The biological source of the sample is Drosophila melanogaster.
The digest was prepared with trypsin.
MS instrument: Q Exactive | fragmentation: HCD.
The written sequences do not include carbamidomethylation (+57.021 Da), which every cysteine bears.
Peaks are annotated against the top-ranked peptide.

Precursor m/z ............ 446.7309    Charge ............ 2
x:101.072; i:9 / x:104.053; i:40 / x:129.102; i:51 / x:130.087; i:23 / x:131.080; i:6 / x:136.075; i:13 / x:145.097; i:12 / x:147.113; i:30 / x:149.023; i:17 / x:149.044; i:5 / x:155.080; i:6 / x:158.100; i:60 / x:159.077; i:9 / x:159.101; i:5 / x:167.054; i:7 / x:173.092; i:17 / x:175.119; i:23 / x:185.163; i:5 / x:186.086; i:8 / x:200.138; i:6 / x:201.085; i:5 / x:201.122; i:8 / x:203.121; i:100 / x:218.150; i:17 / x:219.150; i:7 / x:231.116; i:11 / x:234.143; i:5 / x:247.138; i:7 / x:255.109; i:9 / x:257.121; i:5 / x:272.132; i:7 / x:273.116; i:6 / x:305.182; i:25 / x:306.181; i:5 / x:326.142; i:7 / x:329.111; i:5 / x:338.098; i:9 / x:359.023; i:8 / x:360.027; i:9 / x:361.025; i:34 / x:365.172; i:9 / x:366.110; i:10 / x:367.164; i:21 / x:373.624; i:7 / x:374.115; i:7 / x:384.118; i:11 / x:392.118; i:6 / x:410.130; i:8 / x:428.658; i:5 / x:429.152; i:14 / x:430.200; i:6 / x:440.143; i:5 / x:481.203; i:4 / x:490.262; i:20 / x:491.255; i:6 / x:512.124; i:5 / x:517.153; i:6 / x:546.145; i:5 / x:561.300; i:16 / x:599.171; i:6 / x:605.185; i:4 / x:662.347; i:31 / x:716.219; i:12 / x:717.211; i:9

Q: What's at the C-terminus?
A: Residue: lysine (K).

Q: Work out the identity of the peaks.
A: imm Q 101.072, imm M 104.053, y(1)-H2O 129.102, y(1)-NH3 130.087, y(1) 147.113, y(2)-H2O 200.138, y(2)-NH3 201.122, a(2) 203.121, y(2) 218.150, b(2) 231.116, y(3) 305.182, y(5) 490.262, y(6) 561.300, y(7) 662.347

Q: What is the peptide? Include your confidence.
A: MVTAGQSAK - near certain

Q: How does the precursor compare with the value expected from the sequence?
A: A theoretical m/z of 446.7315 puts the error at -1.3 ppm.

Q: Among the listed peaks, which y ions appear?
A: y1, y2, y3, y5, y6 and y7.